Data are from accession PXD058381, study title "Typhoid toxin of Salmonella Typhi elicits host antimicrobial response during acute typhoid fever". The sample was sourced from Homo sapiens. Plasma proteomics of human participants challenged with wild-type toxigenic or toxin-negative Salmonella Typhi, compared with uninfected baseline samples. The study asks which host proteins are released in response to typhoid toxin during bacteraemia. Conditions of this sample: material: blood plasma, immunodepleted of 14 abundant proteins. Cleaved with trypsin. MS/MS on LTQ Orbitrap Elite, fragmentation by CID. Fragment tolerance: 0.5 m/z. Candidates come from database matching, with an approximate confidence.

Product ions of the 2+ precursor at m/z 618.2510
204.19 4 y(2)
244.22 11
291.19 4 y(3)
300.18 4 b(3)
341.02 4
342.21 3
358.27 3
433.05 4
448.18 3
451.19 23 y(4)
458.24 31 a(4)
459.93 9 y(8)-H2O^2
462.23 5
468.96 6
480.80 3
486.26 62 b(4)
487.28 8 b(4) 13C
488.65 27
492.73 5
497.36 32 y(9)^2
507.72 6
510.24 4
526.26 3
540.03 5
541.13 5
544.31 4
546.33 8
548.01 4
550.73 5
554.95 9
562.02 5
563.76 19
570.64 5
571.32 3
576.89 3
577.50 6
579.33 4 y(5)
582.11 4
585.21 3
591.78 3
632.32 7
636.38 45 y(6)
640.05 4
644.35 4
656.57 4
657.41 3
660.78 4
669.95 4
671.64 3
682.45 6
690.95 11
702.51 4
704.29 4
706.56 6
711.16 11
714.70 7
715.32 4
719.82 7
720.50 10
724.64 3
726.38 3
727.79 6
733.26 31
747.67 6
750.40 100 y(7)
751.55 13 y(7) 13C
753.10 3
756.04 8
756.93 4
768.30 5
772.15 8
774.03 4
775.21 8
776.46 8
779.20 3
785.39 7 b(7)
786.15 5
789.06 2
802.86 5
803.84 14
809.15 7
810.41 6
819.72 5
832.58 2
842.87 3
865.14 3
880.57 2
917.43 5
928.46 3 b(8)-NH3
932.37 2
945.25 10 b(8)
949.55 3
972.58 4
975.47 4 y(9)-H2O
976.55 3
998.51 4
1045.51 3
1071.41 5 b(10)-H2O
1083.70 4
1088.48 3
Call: C(+39.99)VGWNGQC(+57.02)SGK - 85%
Monoisotopic mass: 1234.4859 Da; Intensity explained: 44%; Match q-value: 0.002; Protein match: Properdin (CFP, P27918); Taxon: Homo sapiens; Order not shown by the fragments: C1-V2, G10-K11